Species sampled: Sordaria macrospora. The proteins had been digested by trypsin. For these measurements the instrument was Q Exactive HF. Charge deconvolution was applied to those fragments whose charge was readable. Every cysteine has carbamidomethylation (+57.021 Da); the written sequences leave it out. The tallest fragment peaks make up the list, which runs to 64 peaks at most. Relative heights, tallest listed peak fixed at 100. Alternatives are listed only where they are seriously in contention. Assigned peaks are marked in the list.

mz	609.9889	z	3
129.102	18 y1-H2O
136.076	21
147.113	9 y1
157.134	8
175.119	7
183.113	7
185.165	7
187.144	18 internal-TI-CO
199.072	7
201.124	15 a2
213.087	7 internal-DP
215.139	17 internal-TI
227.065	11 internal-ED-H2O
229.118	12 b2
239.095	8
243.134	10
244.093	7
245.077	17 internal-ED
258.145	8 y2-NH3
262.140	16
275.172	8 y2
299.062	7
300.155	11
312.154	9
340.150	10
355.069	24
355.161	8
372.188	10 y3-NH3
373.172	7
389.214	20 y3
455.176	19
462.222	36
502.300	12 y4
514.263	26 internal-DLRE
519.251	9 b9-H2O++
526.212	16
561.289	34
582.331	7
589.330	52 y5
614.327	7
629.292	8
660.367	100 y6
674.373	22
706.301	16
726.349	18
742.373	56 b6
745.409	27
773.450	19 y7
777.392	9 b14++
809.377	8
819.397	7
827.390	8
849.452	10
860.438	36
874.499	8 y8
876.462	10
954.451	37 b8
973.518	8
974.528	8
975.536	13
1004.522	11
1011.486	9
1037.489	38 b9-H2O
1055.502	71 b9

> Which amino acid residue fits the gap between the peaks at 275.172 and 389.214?
Spacing 114.042 -> asparagine (N), residue mass 114.043.

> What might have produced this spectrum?
- LDLREDPDTIASLNQK | firm